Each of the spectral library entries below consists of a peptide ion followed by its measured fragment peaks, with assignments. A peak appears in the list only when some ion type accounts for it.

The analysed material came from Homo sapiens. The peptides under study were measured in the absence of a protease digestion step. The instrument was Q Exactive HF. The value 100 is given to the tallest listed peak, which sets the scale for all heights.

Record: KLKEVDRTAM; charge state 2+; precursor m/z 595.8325
84.082/12[imm K-NH3]  242.186/3[b(2)+]
478.246/3[y(4)+]  481.316/1[b(4)-H2O+]
586.828/1[prec-H2O++]  593.273/3[y(5)+]
692.339/8[y(6)+]  821.384/17[y(7)+]
949.480/33[y(8)+]  1041.605/6[b(9)+]
1062.560/19[y(9)+]  1190.659/100[prec+]
Probability: 99%

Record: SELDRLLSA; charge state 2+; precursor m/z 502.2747
84.046/2[imm E-H2O]  86.098/77[imm L/I]
102.056/3[imm E]  159.077/6[y(2)-H2O+]
177.088/43[y(2)+]  189.088/45[a(2)+]
217.083/38[b(2)+]  559.358/9[y(5)+]
601.298/12[b(5)+]  674.388/25[y(6)+]
686.385/8[a(6)+]  714.381/20[b(6)+]
769.460/4[y(7)-H2O+]  787.472/100[y(7)+]
799.475/21[a(7)+]  827.468/34[b(7)+]
Probability: 99%

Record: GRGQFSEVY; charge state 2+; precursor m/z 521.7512
84.045/2[imm E-H2O]  102.056/6[imm E]
120.081/10[imm F]  136.076/17[imm Y]
182.081/38[y(1)+]  199.071/3[int SE-H2O]
217.082/3[int SE]  281.150/7[y(2)+]
317.158/1[b(6)++]  372.674/3[b(7)-H2O++]
399.210/2[b(4)+]  518.283/3[a(5)+]
546.278/7[b(5)+]  615.299/1[b(6)-H2O+]
633.311/6[b(6)+]  734.357/18[a(7)+]
744.342/1[b(7)-H2O+]  762.354/100[b(7)+]
833.427/16[a(8)+]  861.422/23[b(8)+]
Probability: 99%